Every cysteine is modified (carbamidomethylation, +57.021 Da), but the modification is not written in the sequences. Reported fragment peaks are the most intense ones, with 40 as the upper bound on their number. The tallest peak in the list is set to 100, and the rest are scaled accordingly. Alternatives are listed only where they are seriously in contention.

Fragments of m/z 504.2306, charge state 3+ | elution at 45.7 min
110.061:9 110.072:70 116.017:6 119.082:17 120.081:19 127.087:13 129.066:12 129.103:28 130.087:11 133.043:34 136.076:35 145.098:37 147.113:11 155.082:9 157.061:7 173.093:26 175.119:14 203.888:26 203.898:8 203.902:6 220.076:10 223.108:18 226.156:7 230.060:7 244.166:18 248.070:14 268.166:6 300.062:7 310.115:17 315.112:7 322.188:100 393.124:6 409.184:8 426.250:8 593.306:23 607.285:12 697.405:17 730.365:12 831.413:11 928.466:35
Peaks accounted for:
m/z 110.072: Imm-H
m/z 120.081: Imm-F
m/z 133.043: Imm-C(cam)
m/z 136.076: Imm-Y
m/z 145.098: a2
m/z 155.082: b2-H2O
m/z 173.093: b2
m/z 175.119: y1
m/z 220.076: internal-CS-CO
m/z 230.060: internal-CS-H2O
m/z 248.070: internal-CS
m/z 315.112: b3-H2O
m/z 322.188: y2
m/z 409.184: internal-HGVD
m/z 593.306: y5
m/z 607.285: internal-PTHGVD
m/z 730.365: y6
m/z 831.413: y7
m/z 928.466: y8
Suggested sequence: ATCSYPTHGVDFR
Posterior probability: 0.99
Modifications: only the fixed ones; Calculated monoisotopic mass: 1509.6671 Da; Error: +1.9 ppm; Observed mass: 1509.670 Da; Order not fixed by the main ion series: A1-T2, C3-Y5, G9-D11

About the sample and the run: Protease for the digest: trypsin. Acquisition instrument: Q Exactive.